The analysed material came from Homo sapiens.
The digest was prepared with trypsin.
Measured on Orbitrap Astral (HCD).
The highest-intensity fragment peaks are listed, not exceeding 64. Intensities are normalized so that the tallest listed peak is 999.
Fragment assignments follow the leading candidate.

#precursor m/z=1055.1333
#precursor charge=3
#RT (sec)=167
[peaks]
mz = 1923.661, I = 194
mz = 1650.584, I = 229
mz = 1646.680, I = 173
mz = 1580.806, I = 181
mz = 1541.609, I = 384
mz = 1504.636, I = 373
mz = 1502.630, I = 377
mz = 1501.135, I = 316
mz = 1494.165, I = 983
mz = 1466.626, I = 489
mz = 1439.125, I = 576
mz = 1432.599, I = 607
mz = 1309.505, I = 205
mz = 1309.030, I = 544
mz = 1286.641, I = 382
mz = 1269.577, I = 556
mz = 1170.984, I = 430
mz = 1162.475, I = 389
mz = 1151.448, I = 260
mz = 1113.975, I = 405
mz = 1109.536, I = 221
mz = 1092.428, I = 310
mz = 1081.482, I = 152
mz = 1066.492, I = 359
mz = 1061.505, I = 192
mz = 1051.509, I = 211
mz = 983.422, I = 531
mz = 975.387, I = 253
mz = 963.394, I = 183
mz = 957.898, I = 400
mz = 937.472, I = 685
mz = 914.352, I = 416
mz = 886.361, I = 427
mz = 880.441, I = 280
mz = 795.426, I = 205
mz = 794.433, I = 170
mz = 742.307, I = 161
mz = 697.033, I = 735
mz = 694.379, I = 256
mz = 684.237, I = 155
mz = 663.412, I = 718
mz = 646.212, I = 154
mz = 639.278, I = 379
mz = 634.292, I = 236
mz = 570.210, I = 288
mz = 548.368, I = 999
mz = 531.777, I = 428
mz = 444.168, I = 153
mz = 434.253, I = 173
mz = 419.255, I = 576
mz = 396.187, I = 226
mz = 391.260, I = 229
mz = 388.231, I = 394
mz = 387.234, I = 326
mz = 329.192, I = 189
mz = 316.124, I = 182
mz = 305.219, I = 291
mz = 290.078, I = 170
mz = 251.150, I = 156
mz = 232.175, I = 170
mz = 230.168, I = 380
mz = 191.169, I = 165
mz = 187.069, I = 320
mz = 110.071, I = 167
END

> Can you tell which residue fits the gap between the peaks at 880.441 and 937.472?
Observed 57.031, residue mass 57.021, matched to glycine (G).

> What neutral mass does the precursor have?
Using (m/z − 1.00728) × 3, the mass is 3162.378 Da.

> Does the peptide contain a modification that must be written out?
Affirmative: a TMTpro tag on the N-terminus, carbamidomethylation on C7, carbamidomethylation on C10, carbamidomethylation on C12, carbamidomethylation on C19 and a TMTpro tag on K22.

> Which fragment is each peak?
y2	548.368
y6	1051.509
y14 2+	983.422
b1	419.255
b3	694.379
b5	880.441
b6	937.472
b9	1269.577
b18 2+	1170.984
b11-NH3	1541.609
b18-NH3 2+	1162.475
a1	391.260
Imm-H	110.071

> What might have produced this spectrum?
* (tmtpro)-NFQEGGC(cam)TAC(cam)EC(cam)SHLGNNC(cam)DPK(tmtpro) (prob. 99%)

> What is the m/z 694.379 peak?
That peak, m/z 694.379, is b3: the first 3 residues (NFQ), charge 1+.